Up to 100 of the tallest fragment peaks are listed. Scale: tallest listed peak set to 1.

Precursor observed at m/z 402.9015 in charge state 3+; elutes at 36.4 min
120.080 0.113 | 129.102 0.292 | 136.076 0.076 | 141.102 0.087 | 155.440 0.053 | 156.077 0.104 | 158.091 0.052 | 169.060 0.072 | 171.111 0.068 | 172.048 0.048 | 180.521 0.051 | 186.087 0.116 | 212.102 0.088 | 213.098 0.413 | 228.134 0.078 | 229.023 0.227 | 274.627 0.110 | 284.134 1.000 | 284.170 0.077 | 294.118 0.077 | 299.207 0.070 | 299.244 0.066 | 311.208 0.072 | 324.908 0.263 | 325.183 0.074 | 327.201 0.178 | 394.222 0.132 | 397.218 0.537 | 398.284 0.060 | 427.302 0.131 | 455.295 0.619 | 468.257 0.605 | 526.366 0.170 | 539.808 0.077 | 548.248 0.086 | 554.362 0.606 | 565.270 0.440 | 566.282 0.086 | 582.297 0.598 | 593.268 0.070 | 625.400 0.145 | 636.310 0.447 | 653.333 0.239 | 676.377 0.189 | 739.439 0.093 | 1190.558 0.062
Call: KVVAGVANALAH[+57.0215] (medium)
Observed mass: 1205.683 Da
Identified fragments: 158.091 AN-CO internal | 171.111 VA internal | 186.087 AN internal | 213.098 y1 | 228.134 VAG internal | 284.134 y2 | 299.244 a3 | 327.201 VVAG internal | 397.218 y3 | 427.302 a5 | 455.295 b5 | 468.257 y4 | 526.366 a6 | 554.362 b6 | 565.270 y5-NH3 | 582.297 y5 | 625.400 b7 | 636.310 y6-NH3 | 653.333 y6 | 739.439 b8

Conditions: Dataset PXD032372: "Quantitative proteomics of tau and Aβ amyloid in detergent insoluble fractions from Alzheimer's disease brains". Source organism: Homo sapiens. Experimental condition: material: frontal cortex; clinical group: Alzheimer's disease. Digested with Lys-N. Recorded with HCD fragmentation (instrument: Orbitrap Eclipse).